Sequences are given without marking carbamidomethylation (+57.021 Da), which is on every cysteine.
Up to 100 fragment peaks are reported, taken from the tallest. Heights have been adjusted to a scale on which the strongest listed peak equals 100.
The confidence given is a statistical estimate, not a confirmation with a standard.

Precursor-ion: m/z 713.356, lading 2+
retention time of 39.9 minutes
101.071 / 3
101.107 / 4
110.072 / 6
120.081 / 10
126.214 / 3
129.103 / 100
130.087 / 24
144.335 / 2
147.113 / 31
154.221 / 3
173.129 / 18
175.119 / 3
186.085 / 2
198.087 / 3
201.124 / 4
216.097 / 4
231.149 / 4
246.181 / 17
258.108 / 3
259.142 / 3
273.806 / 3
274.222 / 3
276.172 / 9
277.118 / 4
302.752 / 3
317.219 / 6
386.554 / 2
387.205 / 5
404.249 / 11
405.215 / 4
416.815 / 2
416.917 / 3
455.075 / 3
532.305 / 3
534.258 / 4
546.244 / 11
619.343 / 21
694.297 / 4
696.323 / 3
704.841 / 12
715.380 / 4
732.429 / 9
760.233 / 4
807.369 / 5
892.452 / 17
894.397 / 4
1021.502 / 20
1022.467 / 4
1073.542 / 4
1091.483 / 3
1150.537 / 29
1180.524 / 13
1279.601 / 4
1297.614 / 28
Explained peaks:
  147.113 y1 +K
  246.181 y2 +V
  317.219 y3 +A
  404.249 y4 +S
  532.305 y5 +Q
  619.343 y6 +S
  732.429 y7 +I
  892.452 y8 +C
  1021.502 y9 +E
  1150.537 y10 +E
  1297.614 y11 +F
  276.172 b2 +KF
  405.215 b3 +E
  534.258 b4 +E
  694.297 b5 +C
  807.369 b6 +I
  894.397 b7 +S
  1022.467 b8 +Q
  1180.524 b10 +SA
  1279.601 b11 +V
  129.103 y1-H2O
  130.087 y1-NH3
  259.142 b2-NH3
  387.205 b3-H2O
  1091.483 b9-H2O
  546.244 b9-H2O 2+
  101.107 a1
  704.841 p-NH3 2+
  173.129 int(IS-CO)
  198.087 int(SQ-H2O)
  201.124 int(IS)
  216.097 int(SQ)
  277.118 int(FE)
  101.071 immonium Q
  120.081 immonium F
Candidate sequences:
1) KFEECISQSAVK (high)

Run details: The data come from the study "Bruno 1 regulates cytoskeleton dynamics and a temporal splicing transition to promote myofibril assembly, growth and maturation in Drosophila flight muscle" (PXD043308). The sample under study is from Drosophila melanogaster. Experimental condition: material: flight muscle. Protease for the digest: trypsin. Acquired on Q Exactive HF with HCD.